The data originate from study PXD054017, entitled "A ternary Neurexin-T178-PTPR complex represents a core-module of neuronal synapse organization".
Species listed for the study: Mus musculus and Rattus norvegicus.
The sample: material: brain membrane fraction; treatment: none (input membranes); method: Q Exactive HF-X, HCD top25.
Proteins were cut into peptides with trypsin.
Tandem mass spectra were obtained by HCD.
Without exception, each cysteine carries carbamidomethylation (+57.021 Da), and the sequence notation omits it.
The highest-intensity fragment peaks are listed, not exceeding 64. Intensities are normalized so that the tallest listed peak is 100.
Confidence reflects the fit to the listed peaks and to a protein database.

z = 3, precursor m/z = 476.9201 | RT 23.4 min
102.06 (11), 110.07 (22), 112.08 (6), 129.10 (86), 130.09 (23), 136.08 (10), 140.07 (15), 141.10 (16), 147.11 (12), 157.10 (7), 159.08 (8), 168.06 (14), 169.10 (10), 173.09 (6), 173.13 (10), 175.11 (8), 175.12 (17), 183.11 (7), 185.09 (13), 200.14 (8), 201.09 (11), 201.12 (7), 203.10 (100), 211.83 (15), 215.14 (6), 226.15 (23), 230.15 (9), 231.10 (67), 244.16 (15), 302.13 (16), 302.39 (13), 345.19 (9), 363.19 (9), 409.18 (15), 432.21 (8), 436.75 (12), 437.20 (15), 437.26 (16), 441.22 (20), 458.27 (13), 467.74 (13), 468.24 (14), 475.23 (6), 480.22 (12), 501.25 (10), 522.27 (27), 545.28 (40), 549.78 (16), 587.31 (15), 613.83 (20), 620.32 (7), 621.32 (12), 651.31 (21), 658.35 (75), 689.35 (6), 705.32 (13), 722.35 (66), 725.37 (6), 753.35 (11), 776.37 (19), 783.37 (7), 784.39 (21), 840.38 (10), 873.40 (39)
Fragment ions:
y1	175.12
y4	545.28
y5	705.32
y7	873.40
y7++	437.20
y8++	501.25
y9++	549.78
y10++	613.83
b2	203.10
b2-H2O	185.09
b3-H2O++	157.10
a2	175.11
Peptide call: TTKPKPACPLCR [confident]
Formula: C60H105N19O17S2
Calculated mass: 1427.7377 Da
Precursor error: +0.5 ppm
Matched intensity: 25%
Bonds covered: 7 of 11
Residues the ladder does not order: P6-A7, P9-C11